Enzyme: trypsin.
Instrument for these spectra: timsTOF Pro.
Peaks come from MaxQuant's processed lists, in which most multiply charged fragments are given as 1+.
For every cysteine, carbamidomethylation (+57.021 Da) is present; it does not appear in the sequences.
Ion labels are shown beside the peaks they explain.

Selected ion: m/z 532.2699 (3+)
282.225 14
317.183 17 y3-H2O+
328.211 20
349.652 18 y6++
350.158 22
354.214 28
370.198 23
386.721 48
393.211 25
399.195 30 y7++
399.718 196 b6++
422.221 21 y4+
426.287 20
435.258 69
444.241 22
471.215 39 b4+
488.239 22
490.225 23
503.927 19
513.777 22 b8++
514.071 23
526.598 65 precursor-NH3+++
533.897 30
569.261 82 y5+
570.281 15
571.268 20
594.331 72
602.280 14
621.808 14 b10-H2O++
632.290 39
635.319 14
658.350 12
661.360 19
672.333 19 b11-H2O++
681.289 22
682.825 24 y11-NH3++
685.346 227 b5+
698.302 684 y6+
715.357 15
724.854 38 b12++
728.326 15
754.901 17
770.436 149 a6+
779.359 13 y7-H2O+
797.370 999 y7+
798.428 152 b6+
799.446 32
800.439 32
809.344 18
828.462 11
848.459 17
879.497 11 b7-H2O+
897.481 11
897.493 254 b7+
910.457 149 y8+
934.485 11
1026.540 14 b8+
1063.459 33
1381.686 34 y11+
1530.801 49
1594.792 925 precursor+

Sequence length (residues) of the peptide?
13 residues long.

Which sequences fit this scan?
  GRPCK[+86.0368]IVEM[+15.9949]STSK (prob. 90%)